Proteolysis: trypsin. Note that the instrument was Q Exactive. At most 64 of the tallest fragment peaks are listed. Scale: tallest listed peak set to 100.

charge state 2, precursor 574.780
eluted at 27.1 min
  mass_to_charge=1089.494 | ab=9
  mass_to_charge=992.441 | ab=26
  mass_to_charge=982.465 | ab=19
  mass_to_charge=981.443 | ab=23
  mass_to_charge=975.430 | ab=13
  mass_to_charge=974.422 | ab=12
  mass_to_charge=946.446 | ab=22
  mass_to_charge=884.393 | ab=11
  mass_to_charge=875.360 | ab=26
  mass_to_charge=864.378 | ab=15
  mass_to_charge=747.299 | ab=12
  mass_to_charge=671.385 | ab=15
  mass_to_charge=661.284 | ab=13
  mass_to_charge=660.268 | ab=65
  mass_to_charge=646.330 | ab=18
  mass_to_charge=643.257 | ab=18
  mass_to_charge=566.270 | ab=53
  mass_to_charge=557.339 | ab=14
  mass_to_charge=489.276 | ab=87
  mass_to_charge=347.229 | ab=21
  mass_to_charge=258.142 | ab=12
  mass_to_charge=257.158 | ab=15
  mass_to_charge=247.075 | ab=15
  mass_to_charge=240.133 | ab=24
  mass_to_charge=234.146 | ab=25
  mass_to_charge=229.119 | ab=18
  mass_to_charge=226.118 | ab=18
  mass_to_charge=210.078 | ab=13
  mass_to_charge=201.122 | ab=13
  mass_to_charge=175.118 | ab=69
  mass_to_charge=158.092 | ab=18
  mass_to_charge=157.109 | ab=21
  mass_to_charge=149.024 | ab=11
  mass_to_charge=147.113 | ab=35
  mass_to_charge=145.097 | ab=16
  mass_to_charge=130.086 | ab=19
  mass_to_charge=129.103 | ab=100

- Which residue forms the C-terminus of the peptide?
  Arginine (R)

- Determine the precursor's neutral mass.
  Using (m/z − 1.00728) × 2, the mass is 1147.545 Da.

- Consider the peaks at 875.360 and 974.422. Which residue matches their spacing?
  The separation is 99.062, consistent with valine (V) at residue mass 99.068.

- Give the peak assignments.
  y4	489.276
y1	175.118
b5	660.268
precursor-NH3++	566.270
b7	875.360
y8	992.441
y1-NH3	158.092
b5-NH3	643.257
y7	864.378
y2-NH3	257.158
y8-NH3	975.430
b8	974.422
b6	747.299

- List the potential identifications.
  * RQEMDSQVR (prob. 90%)

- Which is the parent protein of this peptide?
  Huntingtin interacting protein 1 (Hip1, A0ABK0LGQ7), residues 990 to 998; it is shared, with other genes numbering 1.

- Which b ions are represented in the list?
  b5, b6, b7 and b8.